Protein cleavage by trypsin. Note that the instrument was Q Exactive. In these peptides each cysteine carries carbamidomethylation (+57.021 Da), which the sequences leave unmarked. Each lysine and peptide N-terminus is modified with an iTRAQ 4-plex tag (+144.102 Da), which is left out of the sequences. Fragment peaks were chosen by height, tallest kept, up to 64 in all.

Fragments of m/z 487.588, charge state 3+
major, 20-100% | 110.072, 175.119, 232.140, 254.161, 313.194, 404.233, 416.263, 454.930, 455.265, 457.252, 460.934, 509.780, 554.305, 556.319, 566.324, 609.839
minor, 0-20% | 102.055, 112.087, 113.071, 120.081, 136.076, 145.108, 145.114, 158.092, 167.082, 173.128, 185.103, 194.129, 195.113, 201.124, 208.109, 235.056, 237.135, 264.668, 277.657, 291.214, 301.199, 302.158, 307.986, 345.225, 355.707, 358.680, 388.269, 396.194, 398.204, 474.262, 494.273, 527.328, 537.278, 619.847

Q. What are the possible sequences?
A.
#1 SLAAS(+79.97)PRPPQGR: 99%

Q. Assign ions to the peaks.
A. 112.087 immonium R-NH3, 145.108 cleaved tag, 158.092 y1-NH3, 175.119 y1, 195.113 internal-PP, 232.140 b1, 254.161 internal-PR, 277.657 y5(2+), 345.225 b2, 355.707 y6(2+), 388.269 a3, 404.233 y7(2+), 416.263 b3, 454.930 parent-H3PO4(3+), 455.265 parent-H3PO4(3+)+i, 457.252 y4, 474.262 y9-H3PO4(2+), 509.780 y10-H3PO4(2+), 537.278 y5-NH3, 554.305 y5, 556.319 b5-H3PO4, 566.324 b10-H3PO4(2+)

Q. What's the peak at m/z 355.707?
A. The ion observed at m/z 355.707 is y6(2+). It represents the last 6 residues (RPPQGR), charge 2+.